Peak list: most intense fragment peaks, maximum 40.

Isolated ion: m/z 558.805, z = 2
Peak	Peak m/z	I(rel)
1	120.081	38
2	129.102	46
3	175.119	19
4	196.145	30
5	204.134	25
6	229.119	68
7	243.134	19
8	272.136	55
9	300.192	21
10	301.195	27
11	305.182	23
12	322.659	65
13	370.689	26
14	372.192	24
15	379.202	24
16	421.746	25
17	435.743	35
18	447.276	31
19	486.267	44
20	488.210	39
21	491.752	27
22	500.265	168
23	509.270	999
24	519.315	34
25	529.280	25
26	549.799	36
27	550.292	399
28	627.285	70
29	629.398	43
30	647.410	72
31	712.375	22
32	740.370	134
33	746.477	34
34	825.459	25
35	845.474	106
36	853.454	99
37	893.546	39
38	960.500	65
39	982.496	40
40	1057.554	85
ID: RDSERLLEV
Assignment confidence: very strong
Mods: none
Molecular formula: C46H81N15O17
Theoretical neutral mass: 1115.5935 Da
Explained intensity: 49%
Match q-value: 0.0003
From protein: Argininosuccinate lyase (ASL, P04424)
Organism: Homo sapiens
Order not fixed by the main ion series: S3-E4
Labelled peaks:
| m/z | ion |
|---|---|
| 629.40 | y5 |
| 845.47 | y7 |
| 960.50 | y8 |
| 272.14 | b2 |
| 488.21 | b4 |
| 322.66 | b5++ |
| 379.20 | b6++ |
| 435.74 | b7++ |
| 500.27 | b8++ |
| 229.12 | y2-H2O |
| 627.29 | b5-NH3 |
| 740.37 | b6-NH3 |
| 370.69 | b6-NH3++ |
| 853.45 | b7-NH3 |
| 982.50 | b8-NH3 |
| 491.75 | b8-NH3++ |
| 549.80 | prec-H2O++ |
| 550.29 | prec-NH3++ |
| 243.13 | LE internal |
| 486.27 | SERL internal |

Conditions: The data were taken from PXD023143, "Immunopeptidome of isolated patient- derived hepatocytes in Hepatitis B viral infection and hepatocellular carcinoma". Source organism: Homo sapiens. The sample: extract: HLA-I bound peptides (immunoprecipitation). These are peptides measured without any protease digest. The fragmentation method was HCD, and the measurements were made on Orbitrap Fusion Lumos.